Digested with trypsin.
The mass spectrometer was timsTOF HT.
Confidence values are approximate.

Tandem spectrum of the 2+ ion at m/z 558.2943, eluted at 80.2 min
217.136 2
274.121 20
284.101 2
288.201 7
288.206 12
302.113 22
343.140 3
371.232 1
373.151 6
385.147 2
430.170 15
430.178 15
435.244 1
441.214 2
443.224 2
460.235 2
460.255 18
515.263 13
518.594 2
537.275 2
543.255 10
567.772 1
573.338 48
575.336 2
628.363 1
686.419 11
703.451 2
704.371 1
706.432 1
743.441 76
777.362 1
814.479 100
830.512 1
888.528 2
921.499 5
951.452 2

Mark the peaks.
[(288.201, "y2 +IR"), (460.255, "y4 +GD"), (573.338, "y5 +I"), (686.419, "y6 +I"), (743.441, "y7 +G"), (814.479, "y8 +A"), (302.113, "b2 +DW"), (373.151, "b3 +A"), (430.170, "b4 +G"), (543.255, "b5 +I"), (443.224, "y4-NH3"), (284.101, "b2-H2O"), (274.121, "a2"), (515.263, "a5")]

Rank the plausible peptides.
{"DWAGIIGDIR": "near certain"}

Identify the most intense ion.
m/z 814.479 is due to y8, that is, the last 8 residues (AGIIGDIR), charge 1+.

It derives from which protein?
Capsid and scaffold protein (A0A6M4B771, Pseudomonas phage), residues 231 to 240.